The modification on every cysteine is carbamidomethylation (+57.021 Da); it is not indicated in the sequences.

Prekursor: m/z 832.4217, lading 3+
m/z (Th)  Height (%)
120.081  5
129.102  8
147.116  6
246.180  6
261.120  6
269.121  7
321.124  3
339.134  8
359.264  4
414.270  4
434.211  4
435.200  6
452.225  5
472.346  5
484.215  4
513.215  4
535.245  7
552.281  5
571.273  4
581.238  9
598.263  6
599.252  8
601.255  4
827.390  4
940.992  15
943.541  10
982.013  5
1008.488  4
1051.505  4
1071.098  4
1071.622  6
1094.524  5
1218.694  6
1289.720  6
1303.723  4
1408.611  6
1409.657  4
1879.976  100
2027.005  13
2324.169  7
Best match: NGPSLM[Oxidation]PGGSYEAFKNIEDILVK
Posterior probability: 99%
Cleavages seen: 12 of 22
Protein's organism: Cucumis melo
Precursor neutral mass: 2494.243 Da
Order not fixed by the main ion series: N1-G2, S4-L5, P7-E12, N16-D19
Peak labels:
m/z 147.116: y(1)
m/z 246.180: y(2)
m/z 359.264: y(3)
m/z 472.346: y(4)
m/z 943.541: y(8)
m/z 1071.622: y(9)
m/z 1218.694: y(10)
m/z 1289.720: y(11)
m/z 1879.976: y(17)
m/z 2027.005: y(18)
m/z 2324.169: y(21)
m/z 269.121: b(3)
m/z 129.102: y(1)-H2O
m/z 339.134: b(4)-NH3
m/z 598.263: b(6)-H2O
m/z 599.252: b(6)-NH3
m/z 120.081: imm F

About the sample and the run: Species of origin: Cucumis melo var. momordica. Experimental condition: material: phloem sap extracellular vesicles. Protease: trypsin. Acquired on TripleTOF 5600.